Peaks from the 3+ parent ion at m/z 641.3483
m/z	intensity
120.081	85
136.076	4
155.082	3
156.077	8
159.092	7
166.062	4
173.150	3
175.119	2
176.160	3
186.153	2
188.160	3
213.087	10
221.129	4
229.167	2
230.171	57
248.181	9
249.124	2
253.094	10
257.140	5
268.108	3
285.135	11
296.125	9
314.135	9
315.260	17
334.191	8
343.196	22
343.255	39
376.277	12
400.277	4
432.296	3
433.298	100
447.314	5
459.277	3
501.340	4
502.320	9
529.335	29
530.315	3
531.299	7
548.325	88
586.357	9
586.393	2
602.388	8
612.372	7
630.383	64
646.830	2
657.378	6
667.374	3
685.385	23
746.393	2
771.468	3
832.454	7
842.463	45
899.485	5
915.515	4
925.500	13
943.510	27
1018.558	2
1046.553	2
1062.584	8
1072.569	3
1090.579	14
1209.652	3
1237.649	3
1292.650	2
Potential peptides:
- (tmt)-IWTPDTFFHN(deam)GK(tmt) - 99%
Mass error: +4.7 ppm; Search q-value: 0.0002
Fragment annotation:
- 120.08: imm F
- 159.09: imm W
- 213.09: int. PD
- 221.13: int. TF-CO
- 230.17: intact tag
- 249.12: int. TF
- 253.09: int. HN(deam)
- 257.14: int. FH-CO
- 285.14: int. FH
- 296.13: int. TPD-H2O
- 314.14: int. TPD
- 315.26: a1
- 343.20: y4(2+)
- 343.26: b1
- 376.28: y1
- 433.30: y2
- 501.34: a2
- 529.34: b2
- 530.32: y3-H2O
- 531.30: y3-NH3
- 548.33: y3
- 602.39: a3
- 612.37: b3-H2O
- 630.38: b3
- 646.83: y9(2+)
- 667.37: y4-H2O
- 685.39: y4
- 832.45: y5
- 842.46: b5
- 915.52: a6
- 925.50: b6-H2O
- 943.51: b6
- 1062.58: a7
- 1072.57: b7-H2O
- 1090.58: b7
- 1209.65: a8
- 1237.65: b8
- 1292.65: y9

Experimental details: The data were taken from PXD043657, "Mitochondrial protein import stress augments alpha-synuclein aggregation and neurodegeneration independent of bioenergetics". organism=Mus musculus. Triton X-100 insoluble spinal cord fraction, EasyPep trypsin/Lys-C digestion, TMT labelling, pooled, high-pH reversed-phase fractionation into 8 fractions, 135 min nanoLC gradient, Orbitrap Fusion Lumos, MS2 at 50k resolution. Experimental condition: material: spinal cord, Triton X-100 insoluble fraction; extract: 0.5% Triton X-100 insoluble fraction. The digest was prepared with trypsin. The mass spectrometer used for acquisition was Orbitrap Fusion Lumos.